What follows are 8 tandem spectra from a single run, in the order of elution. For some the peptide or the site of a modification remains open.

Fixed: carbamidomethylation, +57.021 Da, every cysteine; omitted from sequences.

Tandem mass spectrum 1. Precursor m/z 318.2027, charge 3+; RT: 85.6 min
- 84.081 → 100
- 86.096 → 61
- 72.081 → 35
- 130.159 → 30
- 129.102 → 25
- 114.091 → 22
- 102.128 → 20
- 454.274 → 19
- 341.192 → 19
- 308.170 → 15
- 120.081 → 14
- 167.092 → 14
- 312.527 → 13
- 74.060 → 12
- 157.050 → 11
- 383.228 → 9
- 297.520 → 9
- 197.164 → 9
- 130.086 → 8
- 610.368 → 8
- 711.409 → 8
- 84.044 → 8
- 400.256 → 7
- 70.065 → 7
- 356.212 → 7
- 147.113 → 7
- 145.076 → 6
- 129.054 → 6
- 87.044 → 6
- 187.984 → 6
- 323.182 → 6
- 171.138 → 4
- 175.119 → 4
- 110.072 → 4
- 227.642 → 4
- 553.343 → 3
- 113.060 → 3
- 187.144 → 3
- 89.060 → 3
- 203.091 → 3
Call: not identified

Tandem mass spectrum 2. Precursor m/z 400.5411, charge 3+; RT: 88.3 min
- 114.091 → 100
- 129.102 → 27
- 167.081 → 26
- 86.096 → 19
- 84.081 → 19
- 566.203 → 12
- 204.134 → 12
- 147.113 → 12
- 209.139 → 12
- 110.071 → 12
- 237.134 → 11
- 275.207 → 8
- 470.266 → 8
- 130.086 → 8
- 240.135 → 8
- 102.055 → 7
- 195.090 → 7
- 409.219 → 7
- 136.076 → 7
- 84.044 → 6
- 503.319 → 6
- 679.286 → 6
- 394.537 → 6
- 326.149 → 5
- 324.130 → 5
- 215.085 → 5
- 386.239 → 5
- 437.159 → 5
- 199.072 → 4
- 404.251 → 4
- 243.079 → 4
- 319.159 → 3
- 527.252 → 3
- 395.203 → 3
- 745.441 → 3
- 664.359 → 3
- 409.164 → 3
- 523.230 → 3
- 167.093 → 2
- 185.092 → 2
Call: EMGHEIVEKK (very high)
Mass error: -0.1 ppm; Backbone bonds with an ion: 6 of 9; Stretches of unproven order: E1-M2, G3-H4, E5-I6
Fragment annotation: 147.113 is y1, 275.207 is y2, 404.251 is y3, 503.319 is y4, 745.441 is y6, 470.266 is y8^2, 527.252 is b9^2, 129.102 is y1-18, 130.086 is y1-17, 386.239 is y3-18, 243.079 is b2-18, 437.159 is b4-18, 566.203 is b5-18, 679.286 is b6-18, 102.055 is a1, 394.537 is precursor-18^3, 324.130 is GHE internal, 84.044 is immonium E-18, 84.081 is immonium K-17, 86.096 is immonium L/I, 110.071 is immonium H

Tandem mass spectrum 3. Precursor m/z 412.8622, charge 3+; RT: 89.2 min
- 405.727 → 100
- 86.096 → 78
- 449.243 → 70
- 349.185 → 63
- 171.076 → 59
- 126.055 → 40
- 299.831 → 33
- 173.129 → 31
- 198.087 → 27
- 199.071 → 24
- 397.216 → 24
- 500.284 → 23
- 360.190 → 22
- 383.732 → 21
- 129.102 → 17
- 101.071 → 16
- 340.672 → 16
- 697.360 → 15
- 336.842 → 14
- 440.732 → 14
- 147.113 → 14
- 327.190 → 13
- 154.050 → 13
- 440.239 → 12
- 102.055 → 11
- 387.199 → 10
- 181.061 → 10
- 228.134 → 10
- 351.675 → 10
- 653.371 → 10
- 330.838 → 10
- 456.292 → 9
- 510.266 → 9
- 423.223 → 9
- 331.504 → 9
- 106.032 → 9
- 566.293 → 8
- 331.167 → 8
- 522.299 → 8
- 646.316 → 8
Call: unidentified

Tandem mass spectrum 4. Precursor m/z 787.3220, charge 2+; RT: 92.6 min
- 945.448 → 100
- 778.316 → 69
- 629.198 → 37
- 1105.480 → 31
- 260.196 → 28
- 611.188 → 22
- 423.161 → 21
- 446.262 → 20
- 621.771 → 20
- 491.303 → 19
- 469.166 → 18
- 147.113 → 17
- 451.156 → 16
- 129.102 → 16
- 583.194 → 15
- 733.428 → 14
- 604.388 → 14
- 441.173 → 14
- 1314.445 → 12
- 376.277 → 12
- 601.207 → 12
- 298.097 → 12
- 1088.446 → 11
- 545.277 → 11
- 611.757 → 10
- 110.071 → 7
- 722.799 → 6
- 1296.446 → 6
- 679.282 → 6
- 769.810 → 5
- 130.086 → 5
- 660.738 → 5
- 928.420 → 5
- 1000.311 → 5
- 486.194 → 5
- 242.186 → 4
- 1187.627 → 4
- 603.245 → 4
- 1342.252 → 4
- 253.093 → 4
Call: ESDHCPNCQGELK (very high)
Mass error: -0.2 ppm; Backbone bonds with an ion: 9 of 12; Stretches of unproven order: P6-C8, G10-E11
Fragment annotation: 147.113 is y1, 260.196 is y2, 446.262 is y4, 945.448 is y8, 1105.480 is y9, 621.771 is y10^2, 679.282 is y11^2, 722.799 is y12^2, 469.166 is b4, 629.198 is b5, 1000.311 is b8, 1314.445 is b11, 129.102 is y1-18, 130.086 is y1-17, 242.186 is y2-18, 928.420 is y8-17, 1088.446 is y9-17, 451.156 is b4-18, 611.188 is b5-18, 1296.446 is b11-18, 441.173 is a4, 601.207 is a5, 778.316 is precursor-18^2, 253.093 is DH internal, 298.097 is HC internal, 110.071 is immonium H

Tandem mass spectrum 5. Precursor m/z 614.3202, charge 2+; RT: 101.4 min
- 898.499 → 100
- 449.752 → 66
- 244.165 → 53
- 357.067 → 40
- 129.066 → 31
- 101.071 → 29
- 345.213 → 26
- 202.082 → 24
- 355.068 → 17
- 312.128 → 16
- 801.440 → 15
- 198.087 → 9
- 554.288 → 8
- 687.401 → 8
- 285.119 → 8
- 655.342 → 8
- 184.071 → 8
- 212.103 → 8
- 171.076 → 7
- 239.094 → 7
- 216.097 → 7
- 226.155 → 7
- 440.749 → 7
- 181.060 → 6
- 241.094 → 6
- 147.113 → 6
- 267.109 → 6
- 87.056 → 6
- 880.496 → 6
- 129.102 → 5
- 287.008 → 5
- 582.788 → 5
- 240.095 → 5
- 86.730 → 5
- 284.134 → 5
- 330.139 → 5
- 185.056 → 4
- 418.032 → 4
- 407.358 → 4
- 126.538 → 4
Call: GAPNSNTQITPK (high)
Mass error: +0.3 ppm; Backbone bonds with an ion: 6 of 11; Stretches of unproven order: G1-A2, P3-S5, T7-I9
Fragment annotation: 147.113 is y1, 244.165 is y2, 345.213 is y3, 687.401 is y6, 801.440 is y7, 129.066 is b2, 129.102 is y1-18, 226.155 is y2-18, 101.071 is a2, 87.056 is immonium N

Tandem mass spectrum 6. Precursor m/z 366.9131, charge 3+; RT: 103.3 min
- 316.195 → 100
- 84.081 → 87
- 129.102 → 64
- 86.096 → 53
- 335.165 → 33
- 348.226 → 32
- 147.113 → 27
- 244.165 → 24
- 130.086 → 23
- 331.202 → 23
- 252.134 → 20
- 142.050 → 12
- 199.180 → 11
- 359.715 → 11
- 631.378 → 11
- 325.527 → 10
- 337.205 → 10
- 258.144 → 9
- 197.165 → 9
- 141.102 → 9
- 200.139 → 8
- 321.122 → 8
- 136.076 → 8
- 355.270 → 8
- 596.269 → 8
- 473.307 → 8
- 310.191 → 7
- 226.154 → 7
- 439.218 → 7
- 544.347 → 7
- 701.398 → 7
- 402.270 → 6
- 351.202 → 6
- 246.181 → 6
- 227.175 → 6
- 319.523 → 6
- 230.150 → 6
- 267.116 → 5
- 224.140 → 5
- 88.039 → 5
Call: KIILSATKPK (very high)
Mass error: +0.2 ppm; Backbone bonds with an ion: 6 of 9; Stretches of unproven order: K1-I3, T7-K8
Fragment annotation: 147.113 is y1, 244.165 is y2, 473.307 is y4, 544.347 is y5, 631.378 is y6, 316.195 is y6^2, 355.270 is b3, 129.102 is y1-18, 130.086 is y1-17, 226.154 is y2-18, 84.081 is immonium K-17, 86.096 is immonium L/I

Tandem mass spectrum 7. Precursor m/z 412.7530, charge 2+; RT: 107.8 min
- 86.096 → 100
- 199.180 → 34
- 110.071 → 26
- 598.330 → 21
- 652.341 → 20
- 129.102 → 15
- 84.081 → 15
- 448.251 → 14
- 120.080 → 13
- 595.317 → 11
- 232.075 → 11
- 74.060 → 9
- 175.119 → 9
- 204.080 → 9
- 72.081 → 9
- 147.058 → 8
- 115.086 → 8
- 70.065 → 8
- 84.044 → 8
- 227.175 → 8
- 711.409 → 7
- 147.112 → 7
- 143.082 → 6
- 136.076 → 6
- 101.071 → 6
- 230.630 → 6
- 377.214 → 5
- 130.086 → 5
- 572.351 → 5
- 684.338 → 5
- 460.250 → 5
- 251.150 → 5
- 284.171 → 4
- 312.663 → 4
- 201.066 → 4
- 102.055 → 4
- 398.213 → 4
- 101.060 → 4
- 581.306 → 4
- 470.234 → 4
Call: ILSINHK (moderate)
Fragment annotation: 147.112 is y1, 284.171 is y2, 398.213 is y3, 598.330 is y5, 711.409 is y6, 227.175 is b2, 129.102 is y1-18, 130.086 is y1-17, 581.306 is y5-17, 199.180 is a2, 84.081 is immonium K-17, 86.096 is immonium L/I, 110.071 is immonium H

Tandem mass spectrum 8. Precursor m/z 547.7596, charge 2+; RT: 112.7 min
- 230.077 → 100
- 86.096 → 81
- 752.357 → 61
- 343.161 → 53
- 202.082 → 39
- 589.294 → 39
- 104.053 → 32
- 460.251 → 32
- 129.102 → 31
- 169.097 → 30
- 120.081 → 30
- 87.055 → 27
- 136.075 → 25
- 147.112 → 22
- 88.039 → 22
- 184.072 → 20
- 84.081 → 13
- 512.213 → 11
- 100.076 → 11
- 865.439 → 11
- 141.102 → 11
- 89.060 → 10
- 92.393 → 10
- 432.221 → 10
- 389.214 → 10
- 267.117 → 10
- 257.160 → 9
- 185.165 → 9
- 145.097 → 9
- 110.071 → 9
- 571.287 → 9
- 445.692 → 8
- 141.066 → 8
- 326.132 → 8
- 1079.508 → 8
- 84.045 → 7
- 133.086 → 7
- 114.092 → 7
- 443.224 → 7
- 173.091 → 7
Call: NDLYEANQK (very high)
Mass error: +0.6 ppm; Backbone bonds with an ion: 6 of 8; Stretches of unproven order: N1-D2, N7-Q8
Fragment annotation: 147.112 is y1, 389.214 is y3, 460.251 is y4, 589.294 is y5, 752.357 is y6, 865.439 is y7, 230.077 is b2, 343.161 is b3, 129.102 is y1-18, 257.160 is y2-18, 443.224 is y4-17, 571.287 is y5-18, 326.132 is b3-17, 87.055 is a1, 202.082 is a2, 84.045 is immonium E-18, 84.081 is immonium K-17, 86.096 is immonium L/I, 88.039 is immonium D, 136.075 is immonium Y

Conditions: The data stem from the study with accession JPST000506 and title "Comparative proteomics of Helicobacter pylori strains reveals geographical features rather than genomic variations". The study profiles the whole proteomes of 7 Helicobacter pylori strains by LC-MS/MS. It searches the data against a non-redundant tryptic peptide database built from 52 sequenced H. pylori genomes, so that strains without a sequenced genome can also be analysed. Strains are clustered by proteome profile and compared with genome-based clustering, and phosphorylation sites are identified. Sample conditions: organism: Helicobacter pylori. Digestion: trypsin.